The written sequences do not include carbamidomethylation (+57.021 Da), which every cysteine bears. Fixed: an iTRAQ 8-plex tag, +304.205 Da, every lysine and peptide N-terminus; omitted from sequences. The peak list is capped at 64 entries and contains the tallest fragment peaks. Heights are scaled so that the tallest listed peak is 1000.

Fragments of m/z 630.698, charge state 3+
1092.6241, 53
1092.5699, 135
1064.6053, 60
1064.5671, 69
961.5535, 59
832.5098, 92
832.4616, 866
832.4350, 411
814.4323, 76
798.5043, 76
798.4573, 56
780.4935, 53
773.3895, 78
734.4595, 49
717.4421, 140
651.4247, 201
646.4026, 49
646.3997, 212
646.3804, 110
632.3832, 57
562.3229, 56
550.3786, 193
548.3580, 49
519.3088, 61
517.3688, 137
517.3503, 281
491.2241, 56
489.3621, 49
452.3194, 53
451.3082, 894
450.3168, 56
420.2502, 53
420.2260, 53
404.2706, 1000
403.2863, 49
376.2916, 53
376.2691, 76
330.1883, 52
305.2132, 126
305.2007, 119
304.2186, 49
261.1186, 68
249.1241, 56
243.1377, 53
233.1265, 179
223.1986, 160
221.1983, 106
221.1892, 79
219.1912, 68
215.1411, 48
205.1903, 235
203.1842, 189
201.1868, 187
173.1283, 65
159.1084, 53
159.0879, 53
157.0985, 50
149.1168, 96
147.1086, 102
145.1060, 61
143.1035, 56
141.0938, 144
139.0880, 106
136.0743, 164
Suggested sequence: VLEADPYFTVK
Match probability: 99%
PTMs: only the fixed ones
Molecular formula: C75[13C]14H140N18[15N]2O24
Calculated monoisotopic mass: 1889.0760 Da
Neutral mass: 1889.072 Da
Residues whose order the peaks leave open: none
Fragment ions:
1092.6241, 53 (unassigned)
1092.5699, 135 (b7)
1064.6053, 60 (unassigned)
1064.5671, 69 (unassigned)
961.5535, 59 (y5)
832.5098, 92 (unassigned)
832.4616, 866 (b5)
832.4350, 411 (unassigned)
814.4323, 76 (unassigned)
798.5043, 76 (y4)
798.4573, 56 (unassigned)
780.4935, 53 (y4-H2O)
773.3895, 78 (unassigned)
734.4595, 49 (unassigned)
717.4421, 140 (b4)
651.4247, 201 (y3)
646.4026, 49 (b3)
646.3997, 212 (unassigned)
646.3804, 110 (unassigned)
632.3832, 57 (unassigned)
562.3229, 56 (unassigned)
550.3786, 193 (y2)
548.3580, 49 (unassigned)
519.3088, 61 (unassigned)
517.3688, 137 (b2)
517.3503, 281 (unassigned)
491.2241, 56 (unassigned)
489.3621, 49 (a2)
452.3194, 53 (unassigned)
451.3082, 894 (y1)
450.3168, 56 (unassigned)
420.2502, 53 (unassigned)
420.2260, 53 (unassigned)
404.2706, 1000 (b1)
403.2863, 49 (unassigned)
376.2916, 53 (a1)
376.2691, 76 (unassigned)
330.1883, 52 (unassigned)
305.2132, 126 (unassigned)
305.2007, 119 (unassigned)
304.2186, 49 (unassigned)
261.1186, 68 (unassigned)
249.1241, 56 (unassigned)
243.1377, 53 (unassigned)
233.1265, 179 (unassigned)
223.1986, 160 (unassigned)
221.1983, 106 (unassigned)
221.1892, 79 (unassigned)
219.1912, 68 (unassigned)
215.1411, 48 (unassigned)
205.1903, 235 (unassigned)
203.1842, 189 (unassigned)
201.1868, 187 (unassigned)
173.1283, 65 (unassigned)
159.1084, 53 (unassigned)
159.0879, 53 (unassigned)
157.0985, 50 (unassigned)
149.1168, 96 (unassigned)
147.1086, 102 (unassigned)
145.1060, 61 (unassigned)
143.1035, 56 (unassigned)
141.0938, 144 (unassigned)
139.0880, 106 (unassigned)
136.0743, 164 (imm. Y)

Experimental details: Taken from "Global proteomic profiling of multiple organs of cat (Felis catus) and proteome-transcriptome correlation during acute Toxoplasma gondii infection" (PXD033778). Species sampled: Felis catus. Experimental condition: time: 7 days post-infection. For digestion, trypsin was used. Mass spectrometer: TripleTOF 5600.